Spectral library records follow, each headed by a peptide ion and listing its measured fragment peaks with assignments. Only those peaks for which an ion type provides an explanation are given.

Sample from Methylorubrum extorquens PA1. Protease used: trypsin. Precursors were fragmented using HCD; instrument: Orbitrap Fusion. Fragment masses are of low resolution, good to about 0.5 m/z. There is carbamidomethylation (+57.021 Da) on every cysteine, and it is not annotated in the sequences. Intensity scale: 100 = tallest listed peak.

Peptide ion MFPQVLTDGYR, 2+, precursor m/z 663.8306
120.2 3 immonium F
136.2 3 immonium Y
157.1 4 y1-H2O
175.1 3 y1
251.2 40 a2
279.2 6 b2
377.2 2 y3-H2O
395.2 16 y3
504.3 5 b4
510.3 5 y4
516.1 20 y9-H2O++
524.8 100 y9++
598.4 7 y10++
611.4 19 y5
724.4 42 y6
725.4 17 y6 iso1
799.5 3 b7-H2O
823.5 43 y7
824.5 12 y7 iso1
951.5 7 y8
1031.5 2 y9-NH3
1048.6 20 y9
1049.7 4 y9 iso1
Certainty: 99%

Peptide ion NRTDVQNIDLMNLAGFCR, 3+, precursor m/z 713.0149
120.1 18 immonium F
243.3 15 a2
244.2 20 b4++
414.9 22 b7++
482.1 15 y3
487.3 23 b4
528.8 54 b9++
539.3 97 y4
576.6 22 b10-H2O++
586.4 19 b5
610.5 100 y5
611.4 33 y5 iso1
651.1 13 b11++
723.4 51 y6
828.6 48 b7 or b15++
837.5 32 y7
838.6 21 y7 iso1
883.6 24 y15++
968.4 37 y8
1169.6 15 b10
Certainty: 99%

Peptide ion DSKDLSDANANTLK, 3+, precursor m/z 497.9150
129.1 39 y1-H2O
147.2 32 y1
175.0 30 a2
203.0 30 b2
260.1 14 y2
331.0 17 y6++ or b3
361.2 35 y3
381.1 19 b7++
446.3 33 b4
458.3 13 y4-NH3 or y9-H2O++
475.4 40 y4
541.4 29 b5-H2O
546.3 100 y5
547.4 19 y5 iso1
559.3 64 b5
560.4 11 b5 iso1
646.5 35 b6
660.5 88 y6
661.3 21 y6 iso1
731.6 30 y7
761.4 69 b7
762.5 21 b7 iso1
832.4 13 b8
846.5 10 y8
Certainty: 99%

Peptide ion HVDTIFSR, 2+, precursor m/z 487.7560
157.2 2 y1-H2O
158.1 2 y1-NH3
175.1 10 y1
209.1 80 a2
237.1 51 b2
262.1 3 y2
334.1 6 b3-H2O
352.1 5 b3
392.2 4 y3-NH3
409.2 6 y3
478.8 6 p-H2O++
522.4 5 y4
523.4 1 y4 iso1
548.3 3 b5-H2O
566.5 2 b5
605.3 2 y5-H2O
623.5 28 y5
624.5 4 y5 iso1
720.4 5 y6-H2O
721.4 5 y6-NH3
738.5 100 y6
739.4 26 y6 iso1
837.5 43 y7
838.6 14 y7 iso1
Certainty: 99%